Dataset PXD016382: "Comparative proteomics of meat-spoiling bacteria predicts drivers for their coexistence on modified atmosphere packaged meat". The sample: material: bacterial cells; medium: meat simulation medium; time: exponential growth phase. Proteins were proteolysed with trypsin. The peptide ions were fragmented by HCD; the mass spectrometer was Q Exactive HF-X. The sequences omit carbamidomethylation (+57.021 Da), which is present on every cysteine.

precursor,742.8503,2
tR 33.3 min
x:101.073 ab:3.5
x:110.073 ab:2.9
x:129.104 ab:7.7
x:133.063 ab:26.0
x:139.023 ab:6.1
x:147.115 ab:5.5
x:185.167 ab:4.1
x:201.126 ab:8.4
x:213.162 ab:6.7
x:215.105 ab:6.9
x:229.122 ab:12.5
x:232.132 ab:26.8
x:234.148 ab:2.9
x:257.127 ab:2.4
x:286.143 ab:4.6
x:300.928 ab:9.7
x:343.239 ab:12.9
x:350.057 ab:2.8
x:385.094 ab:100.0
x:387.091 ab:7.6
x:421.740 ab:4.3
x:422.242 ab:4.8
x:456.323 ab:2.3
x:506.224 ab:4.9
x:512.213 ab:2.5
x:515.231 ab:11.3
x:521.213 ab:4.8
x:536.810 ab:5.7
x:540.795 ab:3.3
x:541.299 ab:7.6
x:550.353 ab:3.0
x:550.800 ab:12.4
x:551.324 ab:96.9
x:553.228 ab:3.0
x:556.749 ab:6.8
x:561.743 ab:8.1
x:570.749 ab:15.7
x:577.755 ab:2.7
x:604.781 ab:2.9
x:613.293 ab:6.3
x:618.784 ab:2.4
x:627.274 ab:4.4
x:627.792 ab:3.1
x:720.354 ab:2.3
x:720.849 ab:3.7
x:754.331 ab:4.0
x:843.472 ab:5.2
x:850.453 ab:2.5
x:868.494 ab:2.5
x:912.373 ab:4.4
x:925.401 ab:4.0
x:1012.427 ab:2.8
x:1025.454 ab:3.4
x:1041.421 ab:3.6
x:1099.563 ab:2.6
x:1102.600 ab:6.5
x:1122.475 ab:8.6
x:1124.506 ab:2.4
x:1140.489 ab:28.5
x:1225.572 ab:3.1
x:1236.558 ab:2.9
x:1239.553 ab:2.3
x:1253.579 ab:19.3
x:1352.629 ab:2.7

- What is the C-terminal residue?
  Asparagine [N].

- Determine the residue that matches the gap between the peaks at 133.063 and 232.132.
  A residue mass of 99.068, that of valine (V), matches the observed gap of 99.069.

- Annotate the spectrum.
  101.07 = immonium Q, 110.07 = immonium H, 133.06 = y1, 201.13 = a2, 215.11 = y2-NH3, 229.12 = b2, 232.13 = y2, 286.14 = b3, 561.74 = b11-H2O(2+), 570.75 = b11(2+), 618.78 = b12-NH3(2+), 754.33 = b7, 925.40 = b9, 1012.43 = b10, 1122.48 = b11-H2O, 1140.49 = b11, 1225.57 = a12, 1236.56 = b12-NH3, 1239.55 = y12-NH3, 1253.58 = b12

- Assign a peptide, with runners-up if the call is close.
  VEGMEAHGNSQIVN [very high]

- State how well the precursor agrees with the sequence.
  theoretical_mz=742.8435; error=+9.1 ppm.

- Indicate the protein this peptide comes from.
  Elongation factor G (fusA, A0A2R7ZU98, Carnobacterium divergens), residues 630 to 643 (shared; other genes: 1).